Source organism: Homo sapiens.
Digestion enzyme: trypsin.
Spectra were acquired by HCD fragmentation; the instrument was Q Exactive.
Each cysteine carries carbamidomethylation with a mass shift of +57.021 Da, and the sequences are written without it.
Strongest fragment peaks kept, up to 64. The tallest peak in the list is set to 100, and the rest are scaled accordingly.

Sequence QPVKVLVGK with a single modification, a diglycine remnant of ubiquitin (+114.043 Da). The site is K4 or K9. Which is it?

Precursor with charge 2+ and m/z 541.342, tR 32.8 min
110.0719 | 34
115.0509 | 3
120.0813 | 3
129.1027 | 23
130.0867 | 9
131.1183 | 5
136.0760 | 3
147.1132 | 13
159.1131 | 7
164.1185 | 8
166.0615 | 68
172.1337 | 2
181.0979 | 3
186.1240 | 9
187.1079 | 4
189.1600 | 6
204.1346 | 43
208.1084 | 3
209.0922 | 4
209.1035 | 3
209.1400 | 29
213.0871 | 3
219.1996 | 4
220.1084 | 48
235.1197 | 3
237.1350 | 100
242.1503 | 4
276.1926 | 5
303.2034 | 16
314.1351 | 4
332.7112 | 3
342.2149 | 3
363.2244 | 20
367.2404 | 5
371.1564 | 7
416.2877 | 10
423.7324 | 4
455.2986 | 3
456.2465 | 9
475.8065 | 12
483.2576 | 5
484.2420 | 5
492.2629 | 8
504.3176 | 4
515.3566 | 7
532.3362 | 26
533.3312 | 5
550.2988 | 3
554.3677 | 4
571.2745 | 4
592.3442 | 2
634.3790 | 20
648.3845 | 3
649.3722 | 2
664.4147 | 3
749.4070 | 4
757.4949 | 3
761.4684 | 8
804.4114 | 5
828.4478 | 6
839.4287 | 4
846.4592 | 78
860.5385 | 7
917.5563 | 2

The residue carrying it is K4: QPVK[GG]VLVGK. The ions y1 at 147.1132, y2 at 204.1346 and y3 at 303.2034 fit K4 and not K9.

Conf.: 99%
Peak identities:
y1	147.1132
y2	204.1346
y3	303.2034
y4	416.2877
y5	515.3566
y6	757.4949
y1-H2O	129.1027
y1-NH3	130.0867
y2-H2O	186.1240
y2-NH3	187.1079
b2-H2O	208.1084
b2-NH3	209.0922
b4-NH3	550.2988
b5-H2O	648.3845
b5-NH3	649.3722
b6-H2O	761.4684
b7-H2O	860.5385
b8-H2O	917.5563
prec-H2O(2+)	532.3362
internal K[GG]VL	455.2986
internal VK[GG]VL	554.3677